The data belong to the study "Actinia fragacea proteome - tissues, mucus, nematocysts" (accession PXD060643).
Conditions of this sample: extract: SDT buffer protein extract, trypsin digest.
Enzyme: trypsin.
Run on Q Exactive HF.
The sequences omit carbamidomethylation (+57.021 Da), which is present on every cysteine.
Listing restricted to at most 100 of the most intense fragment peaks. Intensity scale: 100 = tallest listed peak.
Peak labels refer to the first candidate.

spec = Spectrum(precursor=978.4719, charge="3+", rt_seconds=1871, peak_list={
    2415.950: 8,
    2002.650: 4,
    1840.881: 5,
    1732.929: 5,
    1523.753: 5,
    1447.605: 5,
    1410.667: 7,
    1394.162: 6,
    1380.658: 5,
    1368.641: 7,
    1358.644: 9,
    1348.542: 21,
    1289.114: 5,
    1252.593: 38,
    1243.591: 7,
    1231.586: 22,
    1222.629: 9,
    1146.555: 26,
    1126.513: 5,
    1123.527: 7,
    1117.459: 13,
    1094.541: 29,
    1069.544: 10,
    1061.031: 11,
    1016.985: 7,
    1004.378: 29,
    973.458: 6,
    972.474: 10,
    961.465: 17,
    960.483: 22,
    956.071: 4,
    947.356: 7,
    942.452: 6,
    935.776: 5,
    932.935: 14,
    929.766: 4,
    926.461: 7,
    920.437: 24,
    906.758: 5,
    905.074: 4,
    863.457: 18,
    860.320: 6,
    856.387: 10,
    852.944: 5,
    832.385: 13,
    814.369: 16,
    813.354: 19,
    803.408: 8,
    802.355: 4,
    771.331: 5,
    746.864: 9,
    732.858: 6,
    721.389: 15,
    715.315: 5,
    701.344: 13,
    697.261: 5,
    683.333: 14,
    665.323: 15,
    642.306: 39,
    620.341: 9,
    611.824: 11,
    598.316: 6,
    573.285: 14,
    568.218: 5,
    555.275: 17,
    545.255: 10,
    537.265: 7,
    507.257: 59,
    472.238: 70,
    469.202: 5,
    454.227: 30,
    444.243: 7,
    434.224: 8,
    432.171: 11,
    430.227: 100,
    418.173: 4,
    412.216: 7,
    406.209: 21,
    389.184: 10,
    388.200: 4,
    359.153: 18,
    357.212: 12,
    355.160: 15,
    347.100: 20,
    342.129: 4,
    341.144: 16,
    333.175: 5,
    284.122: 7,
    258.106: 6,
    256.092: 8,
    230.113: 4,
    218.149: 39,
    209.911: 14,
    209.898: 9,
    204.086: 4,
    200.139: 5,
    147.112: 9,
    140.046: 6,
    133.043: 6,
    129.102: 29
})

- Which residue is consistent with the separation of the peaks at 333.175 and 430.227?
  Gap: 97.052 | Match: proline (P) | Residue mass: 97.053

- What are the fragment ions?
  y1: 147.112
y2: 218.149
y3: 333.175
y4: 430.227
y5: 545.255
y6: 642.306
y10: 1094.541
y11: 1222.629
y11(2+): 611.824
y13: 1523.753
y16(2+): 932.935
y18(2+): 1061.031
y21(2+): 1231.586
y22(2+): 1289.114
y24(3+): 935.776
b3: 357.212
b4: 472.238
b7: 813.354
b9: 1069.544
b12: 1410.667
b14(2+): 856.387
b15(2+): 920.437
b19(2+): 1146.555
b21(2+): 1252.593
b23(2+): 1358.644
b24(2+): 1394.162
y1-H2O: 129.102
y2-H2O: 200.139
y4-H2O: 412.216
b4-H2O: 454.227
b21-H2O(2+): 1243.591
a4: 444.243
prec-H2O(3+): 972.474
int(PDA): 284.122
int(DPE): 342.129
int(PEDKK): 598.316
int(PQNIPD): 665.323
int(PEDWDK): 771.331

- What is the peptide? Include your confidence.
  1. KIDDPEDKKPEDWDKPQNIPDPDAK | 99%